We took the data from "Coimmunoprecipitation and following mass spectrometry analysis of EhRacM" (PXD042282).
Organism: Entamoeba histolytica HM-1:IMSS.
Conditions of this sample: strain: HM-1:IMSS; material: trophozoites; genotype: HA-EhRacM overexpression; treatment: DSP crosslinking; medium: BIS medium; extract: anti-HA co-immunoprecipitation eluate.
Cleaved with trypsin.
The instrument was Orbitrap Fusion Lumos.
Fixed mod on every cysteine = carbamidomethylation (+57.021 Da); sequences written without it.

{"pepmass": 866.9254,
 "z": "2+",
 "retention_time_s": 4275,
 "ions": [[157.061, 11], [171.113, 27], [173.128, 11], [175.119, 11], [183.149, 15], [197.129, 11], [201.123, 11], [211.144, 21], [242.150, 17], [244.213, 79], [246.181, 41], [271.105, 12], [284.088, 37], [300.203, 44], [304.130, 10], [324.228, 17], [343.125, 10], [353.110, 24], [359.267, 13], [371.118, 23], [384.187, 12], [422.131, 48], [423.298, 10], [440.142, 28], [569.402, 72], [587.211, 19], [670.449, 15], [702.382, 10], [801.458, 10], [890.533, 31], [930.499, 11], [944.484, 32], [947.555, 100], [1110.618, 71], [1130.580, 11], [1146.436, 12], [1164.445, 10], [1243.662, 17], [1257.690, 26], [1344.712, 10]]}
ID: EN[Deamidated]GSSFYGGYTPLIVK
Conf.: 95%
Mass error: +0.4 ppm
Explained intensity: 53%
Cleavages seen: 9 of 15
From protein: Vacular protein sorting 33A, putative (EHI_135210, C4M107)
Species: Entamoeba histolytica
Precursor neutral mass: 1731.836 Da
Residues whose order the peaks leave open: E1-S4, G9-Y10, P12-L13, V15-K16
Fragment matches: y2+ at 246.18, y3+ at 359.27, y5+ at 569.40, y6+ at 670.45, y8+ at 890.53, y9+ at 947.56, y10+ at 1110.62, y11+ at 1257.69, y12+ at 1344.71, b11+ at 1164.45, b3-H2O+ at 284.09, b4-H2O+ at 371.12, b11-H2O+ at 1146.44, int(PL-CO) at 183.15, int(PL) at 211.14, int(PLI) at 324.23, int(PLIV) at 423.30